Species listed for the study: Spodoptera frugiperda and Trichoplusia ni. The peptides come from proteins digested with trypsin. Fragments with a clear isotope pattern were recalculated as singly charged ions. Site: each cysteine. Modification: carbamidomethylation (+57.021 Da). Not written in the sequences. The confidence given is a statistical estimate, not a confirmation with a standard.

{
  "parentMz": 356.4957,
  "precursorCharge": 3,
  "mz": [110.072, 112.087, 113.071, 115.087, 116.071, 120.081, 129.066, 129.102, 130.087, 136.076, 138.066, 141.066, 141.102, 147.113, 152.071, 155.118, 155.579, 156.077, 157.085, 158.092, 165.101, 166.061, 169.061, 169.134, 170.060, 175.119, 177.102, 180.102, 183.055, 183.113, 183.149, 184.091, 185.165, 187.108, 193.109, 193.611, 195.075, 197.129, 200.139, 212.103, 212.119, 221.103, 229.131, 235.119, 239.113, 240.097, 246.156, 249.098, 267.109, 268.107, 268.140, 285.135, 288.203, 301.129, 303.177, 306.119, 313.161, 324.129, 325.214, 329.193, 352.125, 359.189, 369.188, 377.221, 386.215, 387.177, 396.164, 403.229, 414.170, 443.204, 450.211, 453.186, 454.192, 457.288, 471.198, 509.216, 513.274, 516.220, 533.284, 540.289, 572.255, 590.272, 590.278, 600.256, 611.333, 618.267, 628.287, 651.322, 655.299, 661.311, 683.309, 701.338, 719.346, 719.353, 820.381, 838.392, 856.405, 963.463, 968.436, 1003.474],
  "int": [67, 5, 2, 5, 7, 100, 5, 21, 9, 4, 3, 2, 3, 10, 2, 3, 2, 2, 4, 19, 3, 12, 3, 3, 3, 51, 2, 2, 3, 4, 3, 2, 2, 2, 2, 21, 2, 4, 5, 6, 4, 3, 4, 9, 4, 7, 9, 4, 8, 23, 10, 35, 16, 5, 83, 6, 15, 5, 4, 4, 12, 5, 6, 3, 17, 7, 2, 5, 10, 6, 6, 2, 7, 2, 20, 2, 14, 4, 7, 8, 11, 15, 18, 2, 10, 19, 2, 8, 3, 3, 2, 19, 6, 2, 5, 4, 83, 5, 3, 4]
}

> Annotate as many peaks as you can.
175.119 = y_1, 246.156 = y_2, 303.177 = y_3, 450.211 = y_4, 285.135 = b_2, 471.198 = b_4, 618.267 = b_5, 158.092 = y_1-NH3, 229.131 = y_2-NH3, 386.215 = y_4-CH4SO, 533.284 = y_5-CH4SO, 719.346 = y_7-CH4SO, 856.405 = y_8-CH4SO, 396.164 = b_3-H2O, 453.186 = b_4-H2O, 600.256 = b_5-H2O, 443.204 = a_4, 590.272 = a_5, 129.066 = internal GA, 239.113 = internal HE-CO, 249.098 = internal HE-H2O, 267.109 = internal HE, 306.119 = internal HEG-H2O, 324.129 = internal HEG, 110.072 = Imm-H, 112.087 = Imm-R-NH3, 120.081 = Imm-F

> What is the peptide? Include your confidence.
FHEGFM(ox)GAR
Estimated probability: 0.99
Not ruled out: none found